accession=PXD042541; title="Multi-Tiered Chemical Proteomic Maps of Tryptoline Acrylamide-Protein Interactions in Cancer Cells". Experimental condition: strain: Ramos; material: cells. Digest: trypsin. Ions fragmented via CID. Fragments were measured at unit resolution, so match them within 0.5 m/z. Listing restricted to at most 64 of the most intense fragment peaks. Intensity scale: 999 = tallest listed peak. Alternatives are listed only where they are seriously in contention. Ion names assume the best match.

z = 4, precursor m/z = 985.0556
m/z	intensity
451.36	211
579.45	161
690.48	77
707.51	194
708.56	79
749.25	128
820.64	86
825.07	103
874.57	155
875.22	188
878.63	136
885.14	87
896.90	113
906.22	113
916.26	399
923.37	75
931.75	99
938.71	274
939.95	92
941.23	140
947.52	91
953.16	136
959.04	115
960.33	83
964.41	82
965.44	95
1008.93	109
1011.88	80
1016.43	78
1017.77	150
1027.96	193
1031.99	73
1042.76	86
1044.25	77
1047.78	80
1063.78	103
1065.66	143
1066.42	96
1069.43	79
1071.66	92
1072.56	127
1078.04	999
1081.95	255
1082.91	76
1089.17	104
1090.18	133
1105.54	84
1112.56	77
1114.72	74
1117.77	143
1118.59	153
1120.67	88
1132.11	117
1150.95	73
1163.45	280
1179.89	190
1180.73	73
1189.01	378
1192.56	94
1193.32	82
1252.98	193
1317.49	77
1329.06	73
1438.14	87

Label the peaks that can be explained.
451.36 (y_1); 579.45 (y_2); 707.51 (y_3); 820.64 (y_4); 1063.78 (y_6); 1192.56 (y_7); 1031.99 (y_15++); 825.07 (b_9++); 874.57 (b_10++); 938.71 (b_11++); 1017.77 (b_13++); 1081.95 (b_14++); 1132.11 (b_15++); 1189.01 (b_16++); 1252.98 (b_17++); 1438.14 (b_20++); 690.48 (y_3-NH3); 1179.89 (b_16-H2O++); 708.56 (y_3 M+1)

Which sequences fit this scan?
(tmtpro)-LLQDK(tmtpro)NEQAVQSAQTIQQLEDQLQQK(tmtpro)
Match probability: 99%

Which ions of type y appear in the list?
y1, y2, y3, y4, y6, y7 and y15.

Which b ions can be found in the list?
b9, b10, b11, b13, b14, b15, b16, b17 and b20.

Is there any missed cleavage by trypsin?
1 found, after K5.